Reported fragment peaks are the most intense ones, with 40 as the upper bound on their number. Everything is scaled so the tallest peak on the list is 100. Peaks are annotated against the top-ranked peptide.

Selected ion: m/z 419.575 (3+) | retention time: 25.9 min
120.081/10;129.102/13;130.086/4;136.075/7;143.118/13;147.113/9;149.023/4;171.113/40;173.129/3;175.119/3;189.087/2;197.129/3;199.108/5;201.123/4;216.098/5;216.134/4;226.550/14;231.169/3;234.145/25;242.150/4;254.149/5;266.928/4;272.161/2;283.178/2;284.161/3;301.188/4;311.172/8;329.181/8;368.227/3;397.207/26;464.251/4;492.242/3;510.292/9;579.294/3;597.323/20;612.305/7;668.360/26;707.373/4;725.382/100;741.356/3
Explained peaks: no assignments
Proposed peptide: no confident match
Observed mass: 1255.703 Da
Some peaks fit a peptide that may have been co-isolated: LGASLYSK, 2+, precursor 419.74. Ions: 147.113 = y1 | 171.113 = b2 | 234.145 = y2 | 242.150 = b3 | 329.181 = b4 | 397.207 = y3 | 510.292 = y4 | 597.323 = y5 | 668.360 = y6 | 725.382 = y7

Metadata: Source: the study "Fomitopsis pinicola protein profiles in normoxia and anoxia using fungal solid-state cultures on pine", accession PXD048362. The analysed material came from Fomitopsis pinicola. Protease used: trypsin. Data acquired on Orbitrap Exploris 480.